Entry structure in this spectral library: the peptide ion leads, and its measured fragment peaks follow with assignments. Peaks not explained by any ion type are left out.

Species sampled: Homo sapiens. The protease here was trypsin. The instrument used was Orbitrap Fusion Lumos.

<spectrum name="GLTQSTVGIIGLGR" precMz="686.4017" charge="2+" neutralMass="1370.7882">
<x>143.1177 171.1126 175.1186 228.1338 232.1401 254.1492 272.1595 382.2075 402.2453 515.3289 541.8190 592.3441 628.4143 784.4967 885.5502 972.5825 1100.6409 1101.6388 1201.6913</x>
<I>0.245 0.215 0.115 0.098 0.130 0.105 0.139 0.103 0.313 0.327 0.108 0.097 0.127 1.000 0.512 0.925 0.189 0.207 0.082</I>
<ion>"a2+" "b2+" "y1+" "internal GLG" "y2+" "b3-H2O+" "b3+" "b4-H2O+" "y4+" "y5+" "y11-H2O++" "y12-H2O++" "y6+" "y8+" "y9+" "y10+" "y11+" "y11+ isotope" "y12+"</ion>
</spectrum>
Chance of being right: 98%